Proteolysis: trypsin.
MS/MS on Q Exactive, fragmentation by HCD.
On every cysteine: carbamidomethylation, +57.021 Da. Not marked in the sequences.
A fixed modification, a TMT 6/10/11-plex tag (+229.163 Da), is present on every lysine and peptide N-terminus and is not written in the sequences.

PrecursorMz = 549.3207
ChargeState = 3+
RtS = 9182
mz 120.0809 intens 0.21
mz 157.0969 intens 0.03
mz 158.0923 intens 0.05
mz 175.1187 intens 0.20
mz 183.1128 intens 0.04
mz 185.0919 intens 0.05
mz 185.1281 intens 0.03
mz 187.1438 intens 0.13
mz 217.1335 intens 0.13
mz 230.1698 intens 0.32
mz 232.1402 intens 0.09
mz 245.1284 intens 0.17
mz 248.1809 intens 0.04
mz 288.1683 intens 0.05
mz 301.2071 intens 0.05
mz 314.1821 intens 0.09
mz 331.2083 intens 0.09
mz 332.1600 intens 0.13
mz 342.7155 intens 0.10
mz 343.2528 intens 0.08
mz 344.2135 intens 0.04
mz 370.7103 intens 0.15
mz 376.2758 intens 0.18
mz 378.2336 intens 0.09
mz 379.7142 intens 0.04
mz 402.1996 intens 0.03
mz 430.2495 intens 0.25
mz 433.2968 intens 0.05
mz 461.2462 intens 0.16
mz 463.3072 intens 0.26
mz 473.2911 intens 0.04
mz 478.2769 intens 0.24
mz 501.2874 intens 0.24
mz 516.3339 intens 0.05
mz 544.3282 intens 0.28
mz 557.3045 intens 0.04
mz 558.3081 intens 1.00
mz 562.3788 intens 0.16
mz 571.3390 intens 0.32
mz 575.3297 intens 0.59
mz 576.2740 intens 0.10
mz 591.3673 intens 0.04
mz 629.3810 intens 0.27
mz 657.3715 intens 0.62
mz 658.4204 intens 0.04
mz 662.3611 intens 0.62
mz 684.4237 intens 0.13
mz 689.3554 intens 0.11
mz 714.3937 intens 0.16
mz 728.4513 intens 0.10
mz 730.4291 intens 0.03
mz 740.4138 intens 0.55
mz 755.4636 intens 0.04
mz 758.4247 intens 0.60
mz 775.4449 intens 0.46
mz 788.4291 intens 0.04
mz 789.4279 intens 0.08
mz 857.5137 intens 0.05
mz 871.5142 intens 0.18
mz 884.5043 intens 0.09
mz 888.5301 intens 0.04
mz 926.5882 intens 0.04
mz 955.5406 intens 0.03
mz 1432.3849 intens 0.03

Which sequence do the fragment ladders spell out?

For the precursor at m/z 549.3207 in charge state 3+, the neutral mass is 1644.940 Da.

From a start of water plus a proton (19.018), the y ions read from the C-terminal end:
y1 175.1187: +156.1009 = R
y2 232.1402: +57.0215 = G
y3 331.2083: +99.0681 = V
y4 478.2769: +147.0686 = F
y5 575.3297: +97.0528 = P
y6 662.3611: +87.0314 = S
y7 775.4449: +113.0838 = L/I
y8 888.5301: +113.0852 = L/I
MH+ minus the last y ion: 757.42 = a gap, not read here

b ladder (N-terminus first), start = proton (1.007):
b1 301.2071: +300.1998 = A with the terminal +229.16
b2 430.2495: +129.0424 = E
b3 501.2874: +71.0379 = A
b4 558.3081: +57.0207 = G
b5 657.3715: +99.0634 = V
b6 758.4247: +101.0532 = T
b7 871.5142: +113.0895 = L/I

So the match is AEAGVTLISPFVGR, and its mass works out to 1644.940 Da. The mass differences alone cannot distinguish L from I.

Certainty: 0.99
Assigned peaks:
175.1187 → y1
232.1402 → y2
331.2083 → y3
478.2769 → y4
575.3297 → y5
288.1683 → y5^2+
662.3611 → y6
775.4449 → y7
888.5301 → y8
301.2071 → b1
430.2495 → b2
501.2874 → b3
558.3081 → b4
657.3715 → b5
758.4247 → b6
871.5142 → b7
158.0923 → y1-NH3
314.1821 → y3-NH3
461.2462 → y4-NH3
379.7142 → y7-NH3^2+
740.4138 → b6-H2O
473.2911 → a3
629.3810 → a5
730.4291 → a6
157.0969 → int(GV)
185.0919 → int(SP)
217.1335 → int(PF-CO)
245.1284 → int(PF)
332.1600 → int(SPF)
120.0809 → imm F
230.1698 → whole tag